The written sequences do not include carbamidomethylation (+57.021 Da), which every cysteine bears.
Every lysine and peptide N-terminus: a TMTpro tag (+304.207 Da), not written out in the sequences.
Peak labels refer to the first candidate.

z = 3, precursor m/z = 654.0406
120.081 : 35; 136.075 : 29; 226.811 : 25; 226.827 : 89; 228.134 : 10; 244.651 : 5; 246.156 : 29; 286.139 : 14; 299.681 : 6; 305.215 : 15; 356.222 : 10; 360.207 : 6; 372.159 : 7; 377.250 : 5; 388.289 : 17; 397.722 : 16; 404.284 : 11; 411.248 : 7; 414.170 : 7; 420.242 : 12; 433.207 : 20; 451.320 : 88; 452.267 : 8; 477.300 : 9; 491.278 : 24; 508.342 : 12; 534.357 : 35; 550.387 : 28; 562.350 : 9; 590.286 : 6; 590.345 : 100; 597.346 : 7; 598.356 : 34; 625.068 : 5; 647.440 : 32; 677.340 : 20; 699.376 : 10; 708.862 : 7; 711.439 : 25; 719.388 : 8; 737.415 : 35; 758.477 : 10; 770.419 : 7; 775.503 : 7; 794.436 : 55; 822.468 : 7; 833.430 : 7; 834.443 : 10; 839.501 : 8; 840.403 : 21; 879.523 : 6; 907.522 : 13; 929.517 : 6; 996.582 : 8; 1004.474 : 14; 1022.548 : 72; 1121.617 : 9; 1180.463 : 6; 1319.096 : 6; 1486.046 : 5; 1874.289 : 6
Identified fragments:
451.320,y1
598.356,y2
299.681,y2++
711.439,y3
356.222,y3++
839.501,y4
420.242,b1
491.278,b2
590.345,b3
737.415,b4
794.436,b5
907.522,b6
1022.548,b7
1121.617,b8
534.357,y2-CH4SO
647.440,y3-CH4SO
775.503,y4-CH4SO
822.468,y4-NH3
562.350,a3
879.523,a6
228.134,int(VQ)
286.139,int(GLD)
433.207,int(FGLD)
120.081,F immonium
305.215,cleaved tag
Best match: DAVFGLDVQLM(ox)K [99%]
Formula: C76[13C]14H148N16[15N]4O25S; Theoretical neutral mass: 1959.0996 Da; Bond coverage: 11 of 11; Residues whose order the peaks leave open: none

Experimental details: Sample: Bdellovibrio bacteriovorus HD100. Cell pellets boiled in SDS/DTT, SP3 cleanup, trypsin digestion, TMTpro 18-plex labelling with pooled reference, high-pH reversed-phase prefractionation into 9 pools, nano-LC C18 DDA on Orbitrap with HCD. Experimental condition: strain: HD100 and K-12 MG1655; material: cell pellet; genotype: wild type; medium: Ca/HEPES buffer. For digestion, trypsin was used. These spectra were measured on Orbitrap Fusion Lumos.